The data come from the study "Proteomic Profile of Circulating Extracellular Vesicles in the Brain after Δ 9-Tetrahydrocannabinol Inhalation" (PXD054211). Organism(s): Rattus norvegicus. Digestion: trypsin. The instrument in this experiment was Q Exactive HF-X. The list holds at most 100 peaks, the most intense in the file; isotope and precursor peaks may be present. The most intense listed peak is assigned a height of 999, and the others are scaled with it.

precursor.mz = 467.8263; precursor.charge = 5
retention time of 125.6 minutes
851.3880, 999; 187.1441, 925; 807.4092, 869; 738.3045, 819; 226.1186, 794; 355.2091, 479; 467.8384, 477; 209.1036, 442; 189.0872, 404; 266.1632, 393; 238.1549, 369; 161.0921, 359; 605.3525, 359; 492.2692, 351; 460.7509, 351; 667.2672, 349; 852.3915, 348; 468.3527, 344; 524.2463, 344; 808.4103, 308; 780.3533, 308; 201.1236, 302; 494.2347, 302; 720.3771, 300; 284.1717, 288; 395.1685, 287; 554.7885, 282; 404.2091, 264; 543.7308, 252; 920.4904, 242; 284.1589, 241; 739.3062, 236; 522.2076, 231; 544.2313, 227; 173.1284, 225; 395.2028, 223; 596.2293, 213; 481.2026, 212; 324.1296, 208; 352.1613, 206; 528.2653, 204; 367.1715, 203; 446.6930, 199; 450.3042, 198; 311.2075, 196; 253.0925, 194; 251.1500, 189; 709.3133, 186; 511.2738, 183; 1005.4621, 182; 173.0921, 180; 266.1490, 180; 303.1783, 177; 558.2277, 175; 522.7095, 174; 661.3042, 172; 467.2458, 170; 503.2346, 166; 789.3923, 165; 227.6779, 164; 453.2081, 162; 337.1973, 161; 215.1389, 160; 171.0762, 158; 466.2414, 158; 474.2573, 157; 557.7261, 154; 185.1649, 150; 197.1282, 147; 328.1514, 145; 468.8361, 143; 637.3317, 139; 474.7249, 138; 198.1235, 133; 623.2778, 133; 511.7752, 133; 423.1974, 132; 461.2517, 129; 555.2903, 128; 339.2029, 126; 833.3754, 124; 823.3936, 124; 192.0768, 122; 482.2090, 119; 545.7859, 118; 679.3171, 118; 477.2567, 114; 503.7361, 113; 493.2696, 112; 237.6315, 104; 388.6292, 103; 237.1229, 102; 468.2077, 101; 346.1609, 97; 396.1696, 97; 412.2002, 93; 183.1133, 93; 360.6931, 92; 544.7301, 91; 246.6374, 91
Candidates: unidentified
Observed mass: 2334.095 Da